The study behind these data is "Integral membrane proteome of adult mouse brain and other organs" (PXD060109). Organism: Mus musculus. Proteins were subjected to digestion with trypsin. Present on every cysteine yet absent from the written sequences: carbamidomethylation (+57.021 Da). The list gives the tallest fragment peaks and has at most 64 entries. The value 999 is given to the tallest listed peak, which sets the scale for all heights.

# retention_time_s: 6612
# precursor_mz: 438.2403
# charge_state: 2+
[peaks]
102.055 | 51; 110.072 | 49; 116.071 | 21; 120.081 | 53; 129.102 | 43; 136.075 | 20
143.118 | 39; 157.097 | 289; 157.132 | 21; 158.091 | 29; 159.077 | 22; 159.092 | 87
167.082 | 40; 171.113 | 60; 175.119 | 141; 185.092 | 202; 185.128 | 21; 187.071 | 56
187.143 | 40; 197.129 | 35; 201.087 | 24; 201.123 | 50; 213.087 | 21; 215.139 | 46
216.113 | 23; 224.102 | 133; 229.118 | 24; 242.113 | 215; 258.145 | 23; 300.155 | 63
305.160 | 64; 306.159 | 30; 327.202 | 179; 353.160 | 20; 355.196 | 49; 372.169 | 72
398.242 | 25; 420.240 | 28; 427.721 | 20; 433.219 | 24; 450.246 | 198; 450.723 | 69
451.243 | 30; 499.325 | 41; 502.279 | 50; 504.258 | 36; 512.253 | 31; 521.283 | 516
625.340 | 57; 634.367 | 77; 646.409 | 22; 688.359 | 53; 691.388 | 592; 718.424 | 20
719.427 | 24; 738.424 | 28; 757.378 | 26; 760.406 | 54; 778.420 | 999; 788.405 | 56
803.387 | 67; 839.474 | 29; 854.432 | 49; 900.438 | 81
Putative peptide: PSGIAGAFR
Assignment confidence: 99%
PTMs: none; Intensity explained: 72%; Backbone bonds with an ion: 6 of 8; Protein's organism: Mus musculus; Residues the ladder does not order: G6-F8
Fragment matches: immonium F at 120.081, int GI-CO at 143.118, a2 at 157.097, int IA-CO at 157.132, y1-NH3 at 158.091, b2-H2O at 167.082, int GI at 171.113, y1 at 175.119, b2 at 185.092, int IA at 185.128, b3-H2O at 224.102, b3 at 242.113, int SGI at 258.145, y2-NH3 at 305.160, a4 at 327.202, b4 at 355.196, y4-NH3 at 433.219, y4 at 450.246, y5-NH3 at 504.258, y5 at 521.283, y6 at 634.367, y7 at 691.388, y8-H2O at 760.406, y8 at 778.420